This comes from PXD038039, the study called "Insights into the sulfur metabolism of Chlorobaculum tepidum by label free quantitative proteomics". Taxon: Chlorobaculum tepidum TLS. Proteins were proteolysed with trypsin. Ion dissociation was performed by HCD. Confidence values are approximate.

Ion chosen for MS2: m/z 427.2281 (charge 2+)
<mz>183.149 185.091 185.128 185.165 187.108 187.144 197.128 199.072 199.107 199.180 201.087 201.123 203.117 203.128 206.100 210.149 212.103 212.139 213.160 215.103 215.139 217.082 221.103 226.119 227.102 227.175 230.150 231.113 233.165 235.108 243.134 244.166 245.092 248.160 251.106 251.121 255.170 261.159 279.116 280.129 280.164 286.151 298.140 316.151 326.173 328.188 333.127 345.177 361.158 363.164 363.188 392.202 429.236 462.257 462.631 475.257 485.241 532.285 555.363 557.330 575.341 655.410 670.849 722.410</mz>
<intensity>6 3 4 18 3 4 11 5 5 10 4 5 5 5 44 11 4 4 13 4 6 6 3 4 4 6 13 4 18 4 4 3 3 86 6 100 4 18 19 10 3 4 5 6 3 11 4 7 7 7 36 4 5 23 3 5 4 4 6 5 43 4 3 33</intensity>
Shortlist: {"MFLVDTK": 0.99}
Modifications: none
Monoisotopic mass: 852.4415 Da
Precursor mass error: +0.1 ppm
Explained intensity: 67%
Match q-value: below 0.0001
Protein: Glutamate synthase [NADPH] large chain (gltB, Q8KFC6)
Residues: 417-423
Taxon: Chlorobaculum tepidum
Residues the ladder does not order: T6-K7
Ions assigned: 248.160 is y2, 363.188 is y3, 462.257 is y4, 575.341 is y5, 722.410 is y6, 279.116 is b2, 392.202 is b3, 230.150 is y2-18, 345.177 is y3-18, 557.330 is y5-18, 251.121 is a2, 185.165 is int. LV-28, 187.108 is int. VD-28, 199.072 is int. DT-18, 213.160 is int. LV, 215.103 is int. VD, 217.082 is int. DT, 233.165 is int. FL-28, 261.159 is int. FL, 298.140 is int. VDT-18, 316.151 is int. VDT, 328.188 is int. LVD, 429.236 is int. LVDT, 475.257 is int. FLVD